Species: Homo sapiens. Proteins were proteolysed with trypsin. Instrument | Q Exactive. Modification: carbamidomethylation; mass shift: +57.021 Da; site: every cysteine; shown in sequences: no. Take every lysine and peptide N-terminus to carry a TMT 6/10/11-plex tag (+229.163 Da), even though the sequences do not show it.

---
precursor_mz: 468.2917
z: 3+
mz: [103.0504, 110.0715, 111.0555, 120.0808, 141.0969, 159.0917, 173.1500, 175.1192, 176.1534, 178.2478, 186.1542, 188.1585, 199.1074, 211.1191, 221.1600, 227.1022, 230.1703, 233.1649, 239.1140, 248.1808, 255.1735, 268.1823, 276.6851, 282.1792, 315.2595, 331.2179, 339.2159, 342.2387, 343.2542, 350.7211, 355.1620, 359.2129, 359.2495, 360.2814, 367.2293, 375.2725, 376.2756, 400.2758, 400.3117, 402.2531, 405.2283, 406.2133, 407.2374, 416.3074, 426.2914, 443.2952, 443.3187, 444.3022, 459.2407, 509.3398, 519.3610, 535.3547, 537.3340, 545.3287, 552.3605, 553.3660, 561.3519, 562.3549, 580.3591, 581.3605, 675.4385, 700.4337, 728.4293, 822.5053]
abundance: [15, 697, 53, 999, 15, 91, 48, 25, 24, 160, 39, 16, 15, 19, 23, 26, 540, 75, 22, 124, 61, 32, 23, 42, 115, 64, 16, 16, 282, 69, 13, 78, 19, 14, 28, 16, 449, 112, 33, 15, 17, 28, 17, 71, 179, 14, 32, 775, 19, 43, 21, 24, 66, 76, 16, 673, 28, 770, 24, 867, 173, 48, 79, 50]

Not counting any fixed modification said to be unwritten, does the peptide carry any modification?
None.

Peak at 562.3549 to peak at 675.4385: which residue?
Delta = 113.0836; match: leucine or isoleucine (L/I) (residue mass 113.0841).

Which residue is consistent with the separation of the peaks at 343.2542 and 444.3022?
With a residue mass of 101.0477, threonine (T) matches the gap of 101.0480.

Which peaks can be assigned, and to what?
y1 at 376.2756, y2 at 562.3549, y3 at 675.4385, y4 at 822.5053, b1 at 343.2542, b2 at 444.3022, b3 at 581.3605, b4 at 728.4293, y1-NH3 at 359.2495, y2-NH3 at 545.3287, b2-H2O at 426.2914, b3-H2O^2 at 282.1792, a1 at 315.2595, a2 at 416.3074, a3 at 553.3660, a4 at 700.4337, TH-CO internal at 211.1191, TH internal at 239.1140, H immonium at 110.0715, F immonium at 120.0808, W immonium at 159.0917, tag ion at 230.1703

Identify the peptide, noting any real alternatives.
LTHFIWK (confidence 99%)

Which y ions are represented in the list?
y1, y2, y3 and y4.

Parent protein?
Flavin-containing monooxygenase 5 (FMO5, P49326), residues 240 to 246.

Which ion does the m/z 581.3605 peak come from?
Peak m/z 581.3605 -> b3: the first 3 residues (LTH), charge 1+.

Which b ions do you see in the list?
b1, b2, b3 and b4.